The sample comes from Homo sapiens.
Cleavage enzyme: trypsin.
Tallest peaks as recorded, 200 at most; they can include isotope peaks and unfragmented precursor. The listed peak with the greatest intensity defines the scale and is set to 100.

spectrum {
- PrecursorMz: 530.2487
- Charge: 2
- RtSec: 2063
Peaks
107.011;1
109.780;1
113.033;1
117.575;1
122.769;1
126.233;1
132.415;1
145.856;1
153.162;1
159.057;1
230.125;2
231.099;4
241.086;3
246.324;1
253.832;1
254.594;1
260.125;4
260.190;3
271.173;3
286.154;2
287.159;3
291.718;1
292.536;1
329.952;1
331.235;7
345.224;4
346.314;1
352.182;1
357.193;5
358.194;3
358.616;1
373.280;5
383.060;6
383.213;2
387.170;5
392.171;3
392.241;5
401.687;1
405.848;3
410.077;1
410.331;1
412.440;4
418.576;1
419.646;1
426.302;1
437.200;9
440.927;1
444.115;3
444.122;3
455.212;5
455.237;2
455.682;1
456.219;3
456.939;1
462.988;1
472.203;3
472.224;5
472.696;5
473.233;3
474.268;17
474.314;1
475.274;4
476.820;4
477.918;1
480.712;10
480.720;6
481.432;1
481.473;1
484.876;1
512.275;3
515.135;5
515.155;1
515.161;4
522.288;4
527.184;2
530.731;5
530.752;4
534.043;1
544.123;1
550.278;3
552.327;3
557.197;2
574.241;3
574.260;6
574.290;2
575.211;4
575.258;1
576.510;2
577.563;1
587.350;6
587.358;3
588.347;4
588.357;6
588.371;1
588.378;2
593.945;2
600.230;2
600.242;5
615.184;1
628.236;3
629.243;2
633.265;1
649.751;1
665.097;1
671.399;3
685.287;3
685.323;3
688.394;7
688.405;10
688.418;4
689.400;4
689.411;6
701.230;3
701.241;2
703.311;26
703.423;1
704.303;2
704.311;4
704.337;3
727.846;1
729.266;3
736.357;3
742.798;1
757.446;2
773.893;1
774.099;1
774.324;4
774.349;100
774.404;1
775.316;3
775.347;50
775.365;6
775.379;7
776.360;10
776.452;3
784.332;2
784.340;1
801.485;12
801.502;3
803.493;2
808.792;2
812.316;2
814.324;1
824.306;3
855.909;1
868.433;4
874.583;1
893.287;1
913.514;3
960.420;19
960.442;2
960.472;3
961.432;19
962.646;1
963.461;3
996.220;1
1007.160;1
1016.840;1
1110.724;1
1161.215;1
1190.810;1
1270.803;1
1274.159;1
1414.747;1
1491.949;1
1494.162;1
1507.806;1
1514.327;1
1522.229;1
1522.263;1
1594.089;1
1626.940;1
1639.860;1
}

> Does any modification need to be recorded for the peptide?
Yes, phosphorylation on Y5.

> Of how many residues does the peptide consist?
The peptide is 8 residues long.

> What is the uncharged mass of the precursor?
From (m/z − 1.00728) × 2 we get 1058.483 Da.

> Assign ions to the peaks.
331.24 y3 +ALK | 574.26 y4 +Y[Phospho] | 703.31 y5 +E | 774.35 y6 +A | 960.42 y7 +W | 480.71 y7²⁺ | 286.15 b2 +VW | 357.19 b3 +A | 729.27 b5 +EY[Phospho] | 685.29 y5-H2O | 472.20 y7-NH3²⁺ | 387.17 WAE internal | 444.12 AEY[Phospho] internal | 515.16 AEY[Phospho]A internal | 575.26 y4 13C | 704.31 y5 13C | 775.35 y6 13C

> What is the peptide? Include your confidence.
1. VWAEY[Phospho]ALK: 0.99
Likely interfering peptide: EELTLEGIR, charge 2, m/z 530.29; its peaks: 345.22 y3 | 474.27 y4 | 587.35 y5 | 688.41 y6 | 801.49 y7